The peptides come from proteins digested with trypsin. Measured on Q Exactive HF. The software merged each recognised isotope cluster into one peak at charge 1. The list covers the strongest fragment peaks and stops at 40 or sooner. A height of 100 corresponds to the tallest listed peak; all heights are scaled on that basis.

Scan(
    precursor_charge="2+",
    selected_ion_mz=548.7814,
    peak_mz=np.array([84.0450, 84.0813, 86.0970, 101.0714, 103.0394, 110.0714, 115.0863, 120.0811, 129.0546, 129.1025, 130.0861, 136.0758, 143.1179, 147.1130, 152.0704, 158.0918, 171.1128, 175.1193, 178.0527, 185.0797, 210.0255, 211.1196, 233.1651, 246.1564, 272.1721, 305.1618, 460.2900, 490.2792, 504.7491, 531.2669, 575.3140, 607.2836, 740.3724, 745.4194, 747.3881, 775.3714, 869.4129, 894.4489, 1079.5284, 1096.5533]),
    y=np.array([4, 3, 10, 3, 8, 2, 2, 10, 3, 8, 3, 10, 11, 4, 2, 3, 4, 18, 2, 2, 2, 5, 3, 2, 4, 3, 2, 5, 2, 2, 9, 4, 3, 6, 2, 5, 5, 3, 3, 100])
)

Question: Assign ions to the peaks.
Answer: immonium E-H2O at 84.05, immonium F at 120.08, immonium Y at 136.08, y1-NH3 at 158.09, y1 at 175.12, b2-NH3 at 211.12, y2-NH3 at 305.16, y4 at 490.28, y8-NH3^2+ at 504.75, b5 at 607.28, y6 at 740.37, b7 at 775.37, y7 at 869.41, prec at 1096.55

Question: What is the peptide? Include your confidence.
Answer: ARESYPAFR
Confidence in the match: 0.99

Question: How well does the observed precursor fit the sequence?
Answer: Computed m/z 548.7803, giving +1.9 ppm error.

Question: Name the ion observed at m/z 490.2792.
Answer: The ion y4 accounts for m/z 490.2792: the last 4 residues (PAFR), charge 1+.

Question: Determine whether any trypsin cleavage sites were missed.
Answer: 1 found, after R2.

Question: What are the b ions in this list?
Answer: b5 and b7.